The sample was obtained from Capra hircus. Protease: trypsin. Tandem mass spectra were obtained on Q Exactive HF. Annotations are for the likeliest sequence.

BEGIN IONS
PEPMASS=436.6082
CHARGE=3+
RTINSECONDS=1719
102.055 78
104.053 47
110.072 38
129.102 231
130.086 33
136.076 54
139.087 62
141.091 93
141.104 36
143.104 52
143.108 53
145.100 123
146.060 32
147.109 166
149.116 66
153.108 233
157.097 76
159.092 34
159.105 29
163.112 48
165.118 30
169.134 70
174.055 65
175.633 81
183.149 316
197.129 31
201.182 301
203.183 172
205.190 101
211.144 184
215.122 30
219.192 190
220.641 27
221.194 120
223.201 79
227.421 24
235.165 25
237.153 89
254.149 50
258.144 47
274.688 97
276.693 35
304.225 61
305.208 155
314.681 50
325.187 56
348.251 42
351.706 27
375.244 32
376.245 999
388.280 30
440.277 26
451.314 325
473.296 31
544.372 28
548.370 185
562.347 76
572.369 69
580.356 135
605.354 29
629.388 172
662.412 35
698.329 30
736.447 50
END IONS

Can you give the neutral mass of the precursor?
1306.803 Da; that is (m/z − 1.00728) times 3.

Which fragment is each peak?
ion	m/z
imm(E)	102.055
int PVG	254.149
tag ion	305.208
a1	348.251
b1	376.245
y1	451.314
b2	473.296
a3	544.372
y2-H2O	562.347
b3	572.369
y2	580.356
b4	629.388
y4	736.447

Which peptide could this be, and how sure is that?
(itraq8)-APVGVEK(itraq8) - 98%

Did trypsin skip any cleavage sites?
Zero.

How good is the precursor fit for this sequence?
A theoretical m/z of 436.6096 puts the error at -3.2 ppm.